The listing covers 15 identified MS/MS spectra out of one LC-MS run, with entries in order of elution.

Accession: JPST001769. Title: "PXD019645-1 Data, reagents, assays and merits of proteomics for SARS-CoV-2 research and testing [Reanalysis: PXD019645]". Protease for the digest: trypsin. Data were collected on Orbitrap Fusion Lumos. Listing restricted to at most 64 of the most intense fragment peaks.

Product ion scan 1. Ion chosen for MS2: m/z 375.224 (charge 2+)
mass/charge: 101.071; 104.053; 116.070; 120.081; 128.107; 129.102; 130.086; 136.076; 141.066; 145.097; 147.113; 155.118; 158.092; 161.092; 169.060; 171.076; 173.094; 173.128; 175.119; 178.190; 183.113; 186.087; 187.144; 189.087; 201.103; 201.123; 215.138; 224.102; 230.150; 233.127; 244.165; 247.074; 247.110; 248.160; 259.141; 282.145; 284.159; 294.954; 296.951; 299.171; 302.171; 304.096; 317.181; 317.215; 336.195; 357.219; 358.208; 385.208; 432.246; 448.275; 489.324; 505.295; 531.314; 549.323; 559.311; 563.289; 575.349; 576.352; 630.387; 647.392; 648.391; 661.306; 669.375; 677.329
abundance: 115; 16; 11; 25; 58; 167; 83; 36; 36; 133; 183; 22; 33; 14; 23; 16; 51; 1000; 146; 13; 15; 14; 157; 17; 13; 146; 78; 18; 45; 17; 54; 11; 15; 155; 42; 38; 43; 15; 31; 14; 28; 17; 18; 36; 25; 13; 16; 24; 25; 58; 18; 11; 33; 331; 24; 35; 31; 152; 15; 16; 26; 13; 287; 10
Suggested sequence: TVTLSTK
Estimated probability: 0.95
Fragment annotation: 147.113 y1, 248.160 y2, 448.275 y4, 549.323 y5, 648.391 y6, 201.123 b2, 302.171 b3, 129.102 y1-18, 130.086 y1-17, 230.150 y2-18, 317.181 y3-18, 531.314 y5-18, 630.387 y6-18, 183.113 b2-18, 284.159 b3-18, 173.128 a2, 161.092 int ST-28, 171.076 int ST-18, 187.144 int TL-28, 189.087 int ST, 215.138 int TL

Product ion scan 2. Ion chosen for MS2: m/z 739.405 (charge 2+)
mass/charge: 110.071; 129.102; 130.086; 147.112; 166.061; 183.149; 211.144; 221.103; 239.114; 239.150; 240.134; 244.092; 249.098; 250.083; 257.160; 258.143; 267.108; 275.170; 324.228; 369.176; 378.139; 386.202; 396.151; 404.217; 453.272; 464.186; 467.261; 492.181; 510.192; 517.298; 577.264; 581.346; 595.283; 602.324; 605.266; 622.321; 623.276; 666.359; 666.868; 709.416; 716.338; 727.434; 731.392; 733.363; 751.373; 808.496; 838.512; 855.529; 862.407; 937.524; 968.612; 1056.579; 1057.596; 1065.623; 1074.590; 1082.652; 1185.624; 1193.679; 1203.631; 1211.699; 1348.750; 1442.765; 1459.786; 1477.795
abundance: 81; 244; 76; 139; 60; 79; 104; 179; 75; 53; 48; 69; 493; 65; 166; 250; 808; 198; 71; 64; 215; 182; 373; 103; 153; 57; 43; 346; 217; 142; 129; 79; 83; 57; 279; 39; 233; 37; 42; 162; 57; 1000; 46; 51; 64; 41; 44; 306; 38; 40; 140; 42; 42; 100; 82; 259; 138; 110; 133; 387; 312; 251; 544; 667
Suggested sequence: EHENLKPLLEQK
Estimated probability: 0.99
Fragment annotation: 147.112 y1, 275.170 y2, 404.217 y3, 517.298 y4, 727.434 y6, 855.529 y7, 968.612 y8, 1082.652 y9, 1211.699 y10, 1348.750 y11, 267.108 b2, 396.151 b3, 510.192 b4, 623.276 b5, 751.373 b6, 1074.590 b9, 1203.631 b10, 602.324 b10^2+, 666.359 b11^2+, 129.102 y1-18, 130.086 y1-17, 257.160 y2-18, 258.143 y2-17, 386.202 y3-18, 709.416 y6-18, 838.512 y7-17, 1065.623 y9-17, 1193.679 y10-18, 249.098 b2-18, 378.139 b3-18, 492.181 b4-18, 605.266 b5-18, 733.363 b6-18, 1056.579 b9-18, 1185.624 b10-18, 239.114 a2, 595.283 a5, 1477.795 precursor, 183.149 int PL-28, 211.144 int PL, 244.092 int EN, 324.228 int PLL, 453.272 int PLLE, 110.071 immonium H

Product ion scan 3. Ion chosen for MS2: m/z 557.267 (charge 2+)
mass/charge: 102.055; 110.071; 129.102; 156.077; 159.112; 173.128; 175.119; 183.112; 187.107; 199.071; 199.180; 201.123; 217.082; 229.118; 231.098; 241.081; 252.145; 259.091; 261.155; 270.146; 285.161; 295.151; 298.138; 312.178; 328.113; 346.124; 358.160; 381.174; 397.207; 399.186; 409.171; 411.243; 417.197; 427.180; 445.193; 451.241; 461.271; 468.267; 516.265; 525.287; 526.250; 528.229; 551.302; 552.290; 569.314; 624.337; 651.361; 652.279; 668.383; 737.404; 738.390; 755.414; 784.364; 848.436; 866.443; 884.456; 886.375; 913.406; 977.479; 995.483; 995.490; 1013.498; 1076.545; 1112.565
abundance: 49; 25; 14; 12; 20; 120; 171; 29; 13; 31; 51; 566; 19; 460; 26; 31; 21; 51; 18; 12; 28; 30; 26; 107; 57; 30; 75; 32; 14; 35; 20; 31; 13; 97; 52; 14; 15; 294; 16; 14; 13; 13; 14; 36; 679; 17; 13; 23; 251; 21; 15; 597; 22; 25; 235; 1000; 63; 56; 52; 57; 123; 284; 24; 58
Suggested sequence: SIEC[+57.0215]YSINK
Estimated probability: 0.90
Fragment annotation: 261.155 y2, 461.271 y4, 624.337 y5, 784.364 y6, 913.406 y7, 201.123 b2, 129.102 y1-18, 183.112 b2-18, 173.128 a2, 102.055 immonium E

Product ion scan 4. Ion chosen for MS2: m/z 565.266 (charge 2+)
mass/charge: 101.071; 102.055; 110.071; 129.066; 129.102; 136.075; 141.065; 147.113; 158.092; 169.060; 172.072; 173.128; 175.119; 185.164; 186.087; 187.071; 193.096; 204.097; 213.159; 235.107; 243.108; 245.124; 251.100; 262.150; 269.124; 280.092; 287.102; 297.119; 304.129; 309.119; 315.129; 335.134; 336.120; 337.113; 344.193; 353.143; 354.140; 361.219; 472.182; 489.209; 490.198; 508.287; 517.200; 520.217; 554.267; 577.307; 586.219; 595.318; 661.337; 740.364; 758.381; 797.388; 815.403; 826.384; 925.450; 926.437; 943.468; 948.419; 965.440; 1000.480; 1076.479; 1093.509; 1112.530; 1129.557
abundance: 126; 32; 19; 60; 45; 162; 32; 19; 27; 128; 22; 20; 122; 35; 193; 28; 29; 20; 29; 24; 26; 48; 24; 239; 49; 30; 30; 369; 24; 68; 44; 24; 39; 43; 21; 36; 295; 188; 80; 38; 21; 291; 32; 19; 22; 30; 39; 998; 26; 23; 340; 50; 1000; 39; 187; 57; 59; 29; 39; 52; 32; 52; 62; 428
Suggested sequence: EGQGYSFVSR
Estimated probability: 0.99
Fragment annotation: 175.119 y1, 262.150 y2, 361.219 y3, 508.287 y4, 595.318 y5, 758.381 y6, 815.403 y7, 943.468 y8, 1000.480 y9, 187.071 b2, 315.129 b3, 158.092 y1-17, 245.124 y2-17, 344.193 y3-17, 577.307 y5-18, 740.364 y6-18, 797.388 y7-18, 925.450 y8-18, 926.437 y8-17, 169.060 b2-18, 297.119 b3-18, 354.140 b4-18, 517.200 b5-18, 102.055 a1, 186.087 int GQ, 235.107 int SF, 243.108 int GQG, 251.100 int YS, 101.071 immonium Q, 136.075 immonium Y

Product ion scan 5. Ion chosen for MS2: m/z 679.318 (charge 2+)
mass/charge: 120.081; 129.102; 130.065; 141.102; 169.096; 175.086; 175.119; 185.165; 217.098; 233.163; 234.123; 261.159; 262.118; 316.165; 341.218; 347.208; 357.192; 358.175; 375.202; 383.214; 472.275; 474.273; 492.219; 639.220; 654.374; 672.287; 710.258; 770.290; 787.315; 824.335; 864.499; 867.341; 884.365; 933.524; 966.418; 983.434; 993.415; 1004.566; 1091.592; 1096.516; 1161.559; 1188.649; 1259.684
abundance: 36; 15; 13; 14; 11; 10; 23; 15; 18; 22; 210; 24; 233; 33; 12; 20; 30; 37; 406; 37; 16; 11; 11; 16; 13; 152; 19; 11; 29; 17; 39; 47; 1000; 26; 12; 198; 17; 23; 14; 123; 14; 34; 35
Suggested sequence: NFLVPDC[+57.0215]EHAR
Estimated probability: 0.99
Fragment annotation: 175.119 y1, 383.214 y3, 672.287 y5, 787.315 y6, 884.365 y7, 983.434 y8, 492.219 y8^2+, 1096.516 y9, 262.118 b2, 375.202 b3, 474.273 b4, 770.290 y6-17, 867.341 y7-17, 357.192 b3-18, 358.175 b3-17, 234.123 a2, 347.208 a3, 233.163 int FL-28, 261.159 int FL, 639.220 int PDC[+57.0215]EH, 710.258 int PDC[+57.0215]EHA, 120.081 immonium F

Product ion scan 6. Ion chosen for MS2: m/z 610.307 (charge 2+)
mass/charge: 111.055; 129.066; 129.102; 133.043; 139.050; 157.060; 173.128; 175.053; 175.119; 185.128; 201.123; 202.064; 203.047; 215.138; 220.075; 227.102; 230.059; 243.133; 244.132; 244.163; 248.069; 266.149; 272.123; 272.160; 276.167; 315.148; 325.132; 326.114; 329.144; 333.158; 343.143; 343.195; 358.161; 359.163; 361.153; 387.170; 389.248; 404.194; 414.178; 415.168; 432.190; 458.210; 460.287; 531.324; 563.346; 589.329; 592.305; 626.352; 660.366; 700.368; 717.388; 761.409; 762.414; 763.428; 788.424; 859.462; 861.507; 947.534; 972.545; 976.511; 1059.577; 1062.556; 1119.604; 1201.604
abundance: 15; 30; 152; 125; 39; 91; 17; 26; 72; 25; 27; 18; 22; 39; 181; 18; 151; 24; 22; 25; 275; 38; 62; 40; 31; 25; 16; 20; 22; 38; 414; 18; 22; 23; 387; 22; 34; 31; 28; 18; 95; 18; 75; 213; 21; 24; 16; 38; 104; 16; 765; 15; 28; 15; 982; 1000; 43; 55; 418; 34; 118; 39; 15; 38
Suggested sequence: C[+57.0215]SLAAGEAALTR
Estimated probability: 0.99
Fragment annotation: 175.119 y1, 276.167 y2, 389.248 y3, 460.287 y4, 531.324 y5, 660.366 y6, 717.388 y7, 788.424 y8, 859.462 y9, 972.545 y10, 1059.577 y11, 248.069 b2, 361.153 b3, 432.190 b4, 230.059 b2-18, 343.143 b3-18, 414.178 b4-18, 133.043 a1, 220.075 a2, 333.158 a3, 404.194 a4, 129.066 int AG, 173.128 int SL-28, 185.128 int LA, 201.123 int SL, 215.138 int LT, 272.123 int EAA, 272.160 int SLA, 329.144 int AAGE, 343.195 int SLAA

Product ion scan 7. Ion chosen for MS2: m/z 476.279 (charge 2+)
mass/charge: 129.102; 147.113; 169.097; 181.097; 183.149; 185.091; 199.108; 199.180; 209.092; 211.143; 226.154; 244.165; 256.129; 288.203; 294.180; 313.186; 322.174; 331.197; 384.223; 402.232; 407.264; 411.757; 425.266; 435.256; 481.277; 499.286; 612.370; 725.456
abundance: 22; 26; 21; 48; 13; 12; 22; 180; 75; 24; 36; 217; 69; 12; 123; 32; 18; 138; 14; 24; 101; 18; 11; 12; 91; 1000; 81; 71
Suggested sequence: EPLIPASPK
Estimated probability: 0.99
Fragment annotation: 147.113 y1, 244.165 y2, 331.197 y3, 402.232 y4, 499.286 y5, 612.370 y6, 725.456 y7, 411.757 y8^2+, 129.102 y1-18, 226.154 y2-18, 313.186 y3-18, 384.223 y4-18, 481.277 y5-18, 209.092 b2-18, 322.174 b3-18, 435.256 b4-18, 199.108 a2, 169.097 int PA, 183.149 int PL-28, 185.091 int SP, 211.143 int PL, 256.129 int PAS

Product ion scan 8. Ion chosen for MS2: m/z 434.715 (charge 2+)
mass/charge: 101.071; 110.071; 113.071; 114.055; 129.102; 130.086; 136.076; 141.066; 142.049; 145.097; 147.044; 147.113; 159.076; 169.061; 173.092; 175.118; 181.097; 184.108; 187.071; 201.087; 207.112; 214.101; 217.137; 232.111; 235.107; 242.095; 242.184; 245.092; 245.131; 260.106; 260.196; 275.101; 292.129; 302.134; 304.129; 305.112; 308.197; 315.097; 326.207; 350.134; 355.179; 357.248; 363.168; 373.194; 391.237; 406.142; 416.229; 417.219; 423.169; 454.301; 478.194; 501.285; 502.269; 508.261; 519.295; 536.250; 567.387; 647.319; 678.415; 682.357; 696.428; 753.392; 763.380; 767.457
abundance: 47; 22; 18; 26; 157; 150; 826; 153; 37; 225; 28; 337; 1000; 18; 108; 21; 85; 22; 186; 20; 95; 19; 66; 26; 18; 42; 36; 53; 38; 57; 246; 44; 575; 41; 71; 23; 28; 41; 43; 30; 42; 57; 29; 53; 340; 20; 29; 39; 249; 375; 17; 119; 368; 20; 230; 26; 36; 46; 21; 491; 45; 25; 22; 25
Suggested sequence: DAYQMLK
Estimated probability: 0.99
Fragment annotation: 147.113 y1, 260.196 y2, 391.237 y3, 519.295 y4, 682.357 y5, 753.392 y6, 187.071 b2, 350.134 b3, 478.194 b4, 129.102 y1-18, 130.086 y1-17, 242.184 y2-18, 501.285 y4-18, 502.269 y4-17, 169.061 b2-18, 159.076 a2, 207.112 int AY-28, 217.137 int ML-28, 232.111 int QM-28, 235.107 int AY, 245.131 int ML, 260.106 int QM, 292.129 int YQ, 363.168 int AYQ, 423.169 int YQM, 536.250 int YQML, 101.071 immonium Q, 136.076 immonium Y

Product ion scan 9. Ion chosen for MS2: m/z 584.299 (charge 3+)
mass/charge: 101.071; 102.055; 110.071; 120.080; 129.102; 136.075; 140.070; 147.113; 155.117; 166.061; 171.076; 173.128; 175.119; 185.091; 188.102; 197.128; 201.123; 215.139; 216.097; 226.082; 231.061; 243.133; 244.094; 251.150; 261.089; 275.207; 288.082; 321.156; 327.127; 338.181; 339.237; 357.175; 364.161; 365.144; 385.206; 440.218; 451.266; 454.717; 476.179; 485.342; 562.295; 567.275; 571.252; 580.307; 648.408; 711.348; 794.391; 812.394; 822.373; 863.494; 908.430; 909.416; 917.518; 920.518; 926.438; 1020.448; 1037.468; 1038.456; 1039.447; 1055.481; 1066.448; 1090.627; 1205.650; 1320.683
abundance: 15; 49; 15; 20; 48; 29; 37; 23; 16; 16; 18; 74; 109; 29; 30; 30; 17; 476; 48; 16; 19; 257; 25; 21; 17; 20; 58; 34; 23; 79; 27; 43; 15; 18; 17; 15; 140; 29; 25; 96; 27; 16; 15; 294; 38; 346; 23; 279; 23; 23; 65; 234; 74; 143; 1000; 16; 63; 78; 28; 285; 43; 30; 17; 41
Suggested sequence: ETSIDDGLGSQYPLKK
Estimated probability: 0.90
Fragment annotation: 147.113 y1, 275.207 y2, 485.342 y4, 648.408 y5, 863.494 y7, 920.518 y8, 1090.627 y10, 1205.650 y11, 1320.683 y12, 129.102 y1-18, 102.055 a1, 101.071 immonium Q, 136.075 immonium Y

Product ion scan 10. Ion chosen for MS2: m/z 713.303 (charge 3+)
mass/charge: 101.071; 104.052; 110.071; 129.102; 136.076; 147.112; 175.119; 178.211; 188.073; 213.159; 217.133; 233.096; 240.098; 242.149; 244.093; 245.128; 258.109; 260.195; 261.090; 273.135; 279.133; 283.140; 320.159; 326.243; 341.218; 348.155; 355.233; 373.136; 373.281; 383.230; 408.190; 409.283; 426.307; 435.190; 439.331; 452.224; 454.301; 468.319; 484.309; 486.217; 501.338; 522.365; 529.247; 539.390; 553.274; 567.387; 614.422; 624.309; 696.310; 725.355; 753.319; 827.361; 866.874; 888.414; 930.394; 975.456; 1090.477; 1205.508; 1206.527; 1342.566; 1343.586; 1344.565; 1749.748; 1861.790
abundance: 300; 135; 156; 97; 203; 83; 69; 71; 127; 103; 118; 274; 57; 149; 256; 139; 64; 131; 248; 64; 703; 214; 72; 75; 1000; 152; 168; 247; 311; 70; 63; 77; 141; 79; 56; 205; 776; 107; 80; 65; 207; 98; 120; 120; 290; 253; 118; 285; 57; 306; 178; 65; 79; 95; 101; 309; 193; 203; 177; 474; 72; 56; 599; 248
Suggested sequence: MEQPFYHDDSYTATGYGR
Estimated probability: 0.99
Fragment annotation: 175.119 y1, 452.224 y4, 553.274 y5, 624.309 y6, 725.355 y7, 888.414 y8, 975.456 y9, 1090.477 y10, 1205.508 y11, 1342.566 y12, 753.319 y13^2+, 1749.748 y15, 261.090 b2, 866.874 y15-17^2+, 930.394 y16-18^2+, 233.096 a2, 408.190 int PFY, 101.071 immonium Q, 104.052 immonium M, 110.071 immonium H, 136.076 immonium Y

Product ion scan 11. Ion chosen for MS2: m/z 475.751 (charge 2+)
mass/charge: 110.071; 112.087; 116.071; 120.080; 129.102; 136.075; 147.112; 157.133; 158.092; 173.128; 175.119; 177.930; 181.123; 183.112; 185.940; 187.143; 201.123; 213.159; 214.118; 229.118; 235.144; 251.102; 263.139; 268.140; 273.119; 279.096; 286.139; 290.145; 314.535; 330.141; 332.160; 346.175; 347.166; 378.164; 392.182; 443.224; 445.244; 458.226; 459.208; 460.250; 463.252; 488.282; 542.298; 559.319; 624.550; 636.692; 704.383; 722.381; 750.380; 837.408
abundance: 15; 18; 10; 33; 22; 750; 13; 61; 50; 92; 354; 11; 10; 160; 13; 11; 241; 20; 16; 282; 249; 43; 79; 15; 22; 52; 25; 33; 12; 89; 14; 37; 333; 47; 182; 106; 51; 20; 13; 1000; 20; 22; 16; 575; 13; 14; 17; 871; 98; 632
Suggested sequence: LDYVLGDR
Estimated probability: 0.99
Fragment annotation: 175.119 y1, 290.145 y2, 347.166 y3, 460.250 y4, 559.319 y5, 722.381 y6, 837.408 y7, 229.118 b2, 392.182 b3, 158.092 y1-17, 273.119 y2-17, 330.141 y3-17, 443.224 y4-17, 542.298 y5-17, 201.123 a2, 213.159 int VL, 235.144 int YV-28, 251.102 int DY-28, 263.139 int YV, 279.096 int DY, 286.139 int LGD, 378.164 int DYV, 112.087 immonium R-17, 136.075 immonium Y

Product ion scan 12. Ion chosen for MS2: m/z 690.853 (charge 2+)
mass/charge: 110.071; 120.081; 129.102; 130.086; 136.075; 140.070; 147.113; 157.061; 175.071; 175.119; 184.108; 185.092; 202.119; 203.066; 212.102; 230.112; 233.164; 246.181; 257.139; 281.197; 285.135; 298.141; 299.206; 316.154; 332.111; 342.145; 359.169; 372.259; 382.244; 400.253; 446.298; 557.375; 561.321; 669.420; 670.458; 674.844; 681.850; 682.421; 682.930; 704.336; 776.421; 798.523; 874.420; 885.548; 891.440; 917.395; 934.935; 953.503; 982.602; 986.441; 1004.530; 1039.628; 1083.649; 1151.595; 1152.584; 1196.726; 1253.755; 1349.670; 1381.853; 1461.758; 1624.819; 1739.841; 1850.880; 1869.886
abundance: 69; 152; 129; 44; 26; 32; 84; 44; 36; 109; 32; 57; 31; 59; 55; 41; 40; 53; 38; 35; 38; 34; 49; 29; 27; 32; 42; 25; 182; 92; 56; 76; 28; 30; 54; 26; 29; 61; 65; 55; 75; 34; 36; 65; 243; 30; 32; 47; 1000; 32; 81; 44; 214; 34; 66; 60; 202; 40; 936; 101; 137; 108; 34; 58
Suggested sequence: QTFIDNTDSIVK
Estimated probability: 0.99
Fragment annotation: 147.113 y1, 246.181 y2, 446.298 y4, 561.321 y5, 776.421 y7, 891.440 y8, 1004.530 y9, 1151.595 y10, 230.112 b2, 129.102 y1-18, 130.086 y1-17, 874.420 y8-17, 212.102 b2-18, 359.169 b3-18, 917.395 b8-18, 202.119 a2, 681.850 precursor-18^2+, 120.081 immonium F

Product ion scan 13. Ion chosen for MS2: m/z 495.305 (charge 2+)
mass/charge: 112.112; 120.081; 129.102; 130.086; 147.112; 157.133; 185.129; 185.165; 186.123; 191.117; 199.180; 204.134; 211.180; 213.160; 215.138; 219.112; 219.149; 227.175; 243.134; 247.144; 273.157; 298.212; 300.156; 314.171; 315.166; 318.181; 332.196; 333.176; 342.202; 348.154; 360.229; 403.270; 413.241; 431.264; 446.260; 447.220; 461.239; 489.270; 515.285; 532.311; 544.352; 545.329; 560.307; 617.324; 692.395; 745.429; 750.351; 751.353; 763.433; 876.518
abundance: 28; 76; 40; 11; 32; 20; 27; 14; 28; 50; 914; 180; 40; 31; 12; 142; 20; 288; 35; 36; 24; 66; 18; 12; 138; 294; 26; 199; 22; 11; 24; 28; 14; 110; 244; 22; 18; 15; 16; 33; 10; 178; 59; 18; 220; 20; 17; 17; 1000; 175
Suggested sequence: IIAFVLEGK
Estimated probability: 0.99
Fragment annotation: 147.112 y1, 204.134 y2, 333.176 y3, 446.260 y4, 545.329 y5, 692.395 y6, 763.433 y7, 876.518 y8, 227.175 b2, 298.212 b3, 544.352 b5, 129.102 y1-18, 130.086 y1-17, 186.123 y2-18, 315.166 y3-18, 745.429 y7-18, 199.180 a2, 157.133 int IA-28, 185.129 int IA, 185.165 int VL-28, 191.117 int AF-28, 213.160 int VL, 215.138 int LE-28, 219.112 int AF, 219.149 int FV-28, 243.134 int LE, 247.144 int FV, 300.156 int LEG, 318.181 int AFV, 332.196 int IAF, 342.202 int VLE, 360.229 int FVL, 431.264 int IAFV, 489.270 int FVLE, 120.081 immonium F

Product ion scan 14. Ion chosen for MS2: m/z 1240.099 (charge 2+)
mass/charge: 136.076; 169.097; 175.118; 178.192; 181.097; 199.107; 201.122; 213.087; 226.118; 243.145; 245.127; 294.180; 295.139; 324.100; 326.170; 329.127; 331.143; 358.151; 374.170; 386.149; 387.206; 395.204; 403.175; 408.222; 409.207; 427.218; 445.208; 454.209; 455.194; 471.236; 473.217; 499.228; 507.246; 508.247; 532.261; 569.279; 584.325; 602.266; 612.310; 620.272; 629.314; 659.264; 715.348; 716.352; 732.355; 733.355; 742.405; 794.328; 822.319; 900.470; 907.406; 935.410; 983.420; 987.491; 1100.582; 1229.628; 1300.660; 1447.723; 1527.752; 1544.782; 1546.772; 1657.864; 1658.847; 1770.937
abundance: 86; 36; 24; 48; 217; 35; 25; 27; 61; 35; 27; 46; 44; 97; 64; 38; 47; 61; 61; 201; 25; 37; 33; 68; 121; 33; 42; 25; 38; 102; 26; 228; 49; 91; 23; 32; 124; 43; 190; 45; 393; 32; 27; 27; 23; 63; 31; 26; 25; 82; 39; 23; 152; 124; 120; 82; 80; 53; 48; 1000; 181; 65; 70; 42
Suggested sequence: YC[+57.0215]PAGC[+57.0215]LLPFAEISGTIPHGYR
Estimated probability: 0.99
Fragment annotation: 175.118 y1, 395.204 y3, 532.261 y4, 629.314 y5, 742.405 y6, 900.470 y8, 987.491 y9, 1100.582 y10, 1229.628 y11, 1300.660 y12, 1447.723 y13, 1544.782 y14, 1657.864 y15, 1770.937 y16, 324.100 b2, 822.319 b7, 935.410 b8, 1527.752 y14-17, 794.328 a7, 169.097 int PA, 201.122 int IS, 226.118 int PAG, 245.127 int PF, 329.127 int C[+57.0215]PA, 331.143 int GC[+57.0215]L, 358.151 int HGY, 386.149 int C[+57.0215]PAG, 387.206 int C[+57.0215]LL, 445.208 int PFAE, 499.228 int PAGC[+57.0215]L, 136.076 immonium Y

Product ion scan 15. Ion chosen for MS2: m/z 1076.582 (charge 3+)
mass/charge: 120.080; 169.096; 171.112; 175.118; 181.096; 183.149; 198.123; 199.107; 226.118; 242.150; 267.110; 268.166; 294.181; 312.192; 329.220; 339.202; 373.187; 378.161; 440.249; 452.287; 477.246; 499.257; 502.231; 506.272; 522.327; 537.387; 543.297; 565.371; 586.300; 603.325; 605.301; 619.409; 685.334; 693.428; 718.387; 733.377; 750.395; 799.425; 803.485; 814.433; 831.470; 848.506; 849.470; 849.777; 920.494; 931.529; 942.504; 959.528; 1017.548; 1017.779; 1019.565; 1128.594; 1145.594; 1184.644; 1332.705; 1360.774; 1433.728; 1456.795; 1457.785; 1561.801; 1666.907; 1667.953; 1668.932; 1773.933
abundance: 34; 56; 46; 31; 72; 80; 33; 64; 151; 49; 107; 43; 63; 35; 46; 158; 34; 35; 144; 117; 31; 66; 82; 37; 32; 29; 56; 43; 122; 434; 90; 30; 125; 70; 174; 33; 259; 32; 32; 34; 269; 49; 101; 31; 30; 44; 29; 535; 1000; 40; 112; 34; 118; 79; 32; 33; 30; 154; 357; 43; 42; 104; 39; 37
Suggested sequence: HEPLQLIQPQFETPLPTLQPAVFPPSFR
Estimated probability: 0.99
Fragment annotation: 175.118 y1, 506.272 y4, 603.325 y5, 750.395 y6, 849.470 y7, 920.494 y8, 1017.548 y9, 1145.594 y10, 1456.795 y13, 1666.907 y15, 267.110 b2, 477.246 b4, 605.301 b5, 718.387 b6, 831.470 b7, 959.528 b8, 1184.644 b10, 1561.801 b13, 586.300 y5-17, 733.377 y6-17, 1128.594 y10-17, 814.433 b7-17, 942.504 b8-17, 931.529 a8, 169.096 int PA, 171.112 int AV, 181.096 int TP-18, 198.123 int QP-28, 199.107 int TP, 226.118 int QP, 242.150 int LQ, 268.166 int PAV, 294.181 int TPL-18, 312.192 int TPL, 339.202 int PLQ, 373.187 int PQF, 440.249 int PTLQ, 452.287 int PLQL, 502.231 int PQFE, 522.327 int PLPTL, 565.371 int PLQLI, 693.428 int PLQLIQ, 120.080 immonium F